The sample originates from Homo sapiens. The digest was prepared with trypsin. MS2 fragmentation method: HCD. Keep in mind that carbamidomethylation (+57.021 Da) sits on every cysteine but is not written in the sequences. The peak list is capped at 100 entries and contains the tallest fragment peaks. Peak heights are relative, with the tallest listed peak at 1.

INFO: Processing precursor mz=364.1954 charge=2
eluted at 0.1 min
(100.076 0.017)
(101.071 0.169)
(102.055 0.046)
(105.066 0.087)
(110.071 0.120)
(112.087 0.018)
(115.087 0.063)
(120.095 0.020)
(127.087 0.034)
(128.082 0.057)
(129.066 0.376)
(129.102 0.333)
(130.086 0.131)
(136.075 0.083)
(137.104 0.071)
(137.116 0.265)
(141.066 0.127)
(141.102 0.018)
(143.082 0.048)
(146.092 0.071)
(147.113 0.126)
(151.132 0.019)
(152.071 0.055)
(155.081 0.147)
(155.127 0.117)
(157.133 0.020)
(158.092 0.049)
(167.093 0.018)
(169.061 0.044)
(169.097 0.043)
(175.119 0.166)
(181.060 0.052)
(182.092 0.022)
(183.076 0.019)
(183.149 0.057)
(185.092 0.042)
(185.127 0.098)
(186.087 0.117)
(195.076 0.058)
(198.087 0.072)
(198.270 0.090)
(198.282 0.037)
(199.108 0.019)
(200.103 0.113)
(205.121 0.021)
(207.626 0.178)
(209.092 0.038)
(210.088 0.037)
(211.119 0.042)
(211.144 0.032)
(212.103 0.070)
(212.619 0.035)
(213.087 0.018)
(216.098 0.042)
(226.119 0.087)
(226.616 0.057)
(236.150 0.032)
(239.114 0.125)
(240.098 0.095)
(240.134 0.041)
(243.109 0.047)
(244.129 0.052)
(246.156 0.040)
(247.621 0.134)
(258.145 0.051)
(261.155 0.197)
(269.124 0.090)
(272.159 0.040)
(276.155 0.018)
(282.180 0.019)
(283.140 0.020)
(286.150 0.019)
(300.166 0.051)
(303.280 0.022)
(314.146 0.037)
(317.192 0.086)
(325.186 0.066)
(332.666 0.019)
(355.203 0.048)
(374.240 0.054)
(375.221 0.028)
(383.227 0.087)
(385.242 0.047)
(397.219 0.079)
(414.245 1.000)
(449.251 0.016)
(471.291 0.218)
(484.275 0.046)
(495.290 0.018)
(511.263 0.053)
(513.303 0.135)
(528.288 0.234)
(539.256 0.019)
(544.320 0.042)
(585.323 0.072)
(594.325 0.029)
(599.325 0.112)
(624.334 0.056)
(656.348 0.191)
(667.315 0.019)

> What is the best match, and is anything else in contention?
AGANPAAR
Match confidence: 0.99

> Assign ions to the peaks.
101.071 a2, 112.087 immonium R-NH3, 129.066 b2, 158.092 y1-NH3, 175.119 y1, 182.092 b3-H2O, 200.103 b3, 207.626 y4++, 240.134 internal PAA, 243.109 internal GAN, 246.156 y2, 283.140 internal ANP, 286.150 a4, 300.166 y6++, 314.146 b4, 317.192 y3, 397.219 y4-NH3, 414.245 y4, 511.263 y5-NH3, 528.288 y5, 599.325 y6, 656.348 y7